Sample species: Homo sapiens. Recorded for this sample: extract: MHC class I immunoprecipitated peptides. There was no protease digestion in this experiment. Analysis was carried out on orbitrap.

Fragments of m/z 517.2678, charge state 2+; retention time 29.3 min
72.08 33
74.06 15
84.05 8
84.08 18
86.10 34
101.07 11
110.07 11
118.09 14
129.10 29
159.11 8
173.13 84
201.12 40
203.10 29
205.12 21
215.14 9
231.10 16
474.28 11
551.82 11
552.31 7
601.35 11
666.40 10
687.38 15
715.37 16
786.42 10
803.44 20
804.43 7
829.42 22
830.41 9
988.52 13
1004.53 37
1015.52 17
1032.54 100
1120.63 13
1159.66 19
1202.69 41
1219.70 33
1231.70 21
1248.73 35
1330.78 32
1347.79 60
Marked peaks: y1 (118.09), y2 (205.12), y7 (803.44), b2 (231.10), b6 (715.37), b7 (829.42), a1 (74.06), a2 (203.10), a6 (687.38), V immonium (72.08), E-H2O immonium (84.05), L/I immonium (86.10), Q immonium (101.07)
Match: TEQRSINSV [confident]
Elemental formula: C41H72N14O17
Theoretical neutral mass: 1032.5200 Da
Error: +1.0 ppm
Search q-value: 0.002
Protein: Histone demethylase UTY (UTY, O14607)
Residues: 780-788
Residues whose order the peaks leave open: T1-E2, Q3-I6